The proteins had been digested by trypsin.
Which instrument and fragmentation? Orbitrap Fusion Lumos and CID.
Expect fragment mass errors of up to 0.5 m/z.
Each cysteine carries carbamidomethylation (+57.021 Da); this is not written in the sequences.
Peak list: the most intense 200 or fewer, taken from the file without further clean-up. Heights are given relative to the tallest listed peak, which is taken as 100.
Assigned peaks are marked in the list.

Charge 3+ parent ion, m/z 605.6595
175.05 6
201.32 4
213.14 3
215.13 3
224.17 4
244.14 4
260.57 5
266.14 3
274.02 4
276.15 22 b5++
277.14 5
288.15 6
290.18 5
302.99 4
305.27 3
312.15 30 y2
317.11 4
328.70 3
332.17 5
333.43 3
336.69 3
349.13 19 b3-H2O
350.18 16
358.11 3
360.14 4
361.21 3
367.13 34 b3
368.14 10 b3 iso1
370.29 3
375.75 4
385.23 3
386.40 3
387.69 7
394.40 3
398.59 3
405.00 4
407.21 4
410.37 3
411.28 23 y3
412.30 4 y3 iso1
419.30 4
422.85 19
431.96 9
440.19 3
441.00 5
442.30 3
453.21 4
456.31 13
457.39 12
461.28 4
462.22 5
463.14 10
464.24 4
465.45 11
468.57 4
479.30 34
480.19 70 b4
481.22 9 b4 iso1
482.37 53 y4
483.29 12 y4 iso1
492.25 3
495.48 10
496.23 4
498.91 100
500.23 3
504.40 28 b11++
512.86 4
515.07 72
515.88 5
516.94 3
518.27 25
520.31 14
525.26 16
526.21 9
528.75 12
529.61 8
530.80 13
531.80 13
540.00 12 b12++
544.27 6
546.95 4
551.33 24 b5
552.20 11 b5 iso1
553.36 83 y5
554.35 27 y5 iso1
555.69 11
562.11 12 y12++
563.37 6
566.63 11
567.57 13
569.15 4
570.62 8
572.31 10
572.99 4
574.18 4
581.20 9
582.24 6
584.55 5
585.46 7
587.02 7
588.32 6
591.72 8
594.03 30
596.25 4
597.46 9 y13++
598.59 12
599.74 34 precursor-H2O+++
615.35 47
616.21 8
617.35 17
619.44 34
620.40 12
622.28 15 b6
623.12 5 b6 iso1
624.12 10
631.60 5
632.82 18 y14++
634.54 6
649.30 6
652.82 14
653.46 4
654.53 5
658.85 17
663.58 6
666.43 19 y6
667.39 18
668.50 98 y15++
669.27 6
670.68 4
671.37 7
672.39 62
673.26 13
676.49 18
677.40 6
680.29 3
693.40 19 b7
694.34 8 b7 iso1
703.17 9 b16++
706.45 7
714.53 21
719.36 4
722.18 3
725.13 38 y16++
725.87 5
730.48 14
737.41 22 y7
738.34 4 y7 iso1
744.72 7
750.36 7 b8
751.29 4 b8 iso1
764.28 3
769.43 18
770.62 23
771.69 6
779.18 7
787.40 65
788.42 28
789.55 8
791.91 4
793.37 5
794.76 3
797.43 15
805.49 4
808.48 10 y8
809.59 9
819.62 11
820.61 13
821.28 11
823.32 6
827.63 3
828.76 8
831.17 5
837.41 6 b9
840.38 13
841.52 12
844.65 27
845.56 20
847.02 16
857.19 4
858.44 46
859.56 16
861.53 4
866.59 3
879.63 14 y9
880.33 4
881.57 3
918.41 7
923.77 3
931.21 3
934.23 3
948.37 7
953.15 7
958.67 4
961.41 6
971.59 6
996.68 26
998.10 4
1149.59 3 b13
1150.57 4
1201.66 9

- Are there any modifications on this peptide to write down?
  No, nothing to report.

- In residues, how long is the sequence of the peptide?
  Residue count: 19.

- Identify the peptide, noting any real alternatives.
  DNHIAAAGSVAAALAAVHR
Match probability: 99%

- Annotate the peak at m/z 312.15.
  You are looking at y2 at m/z 312.15, which corresponds to the last 2 residues (HR), charge 1+.

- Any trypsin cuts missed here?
  Zero.

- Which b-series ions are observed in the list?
  b3, b4, b5, b6, b7, b8, b9, b11, b12, b13 and b16.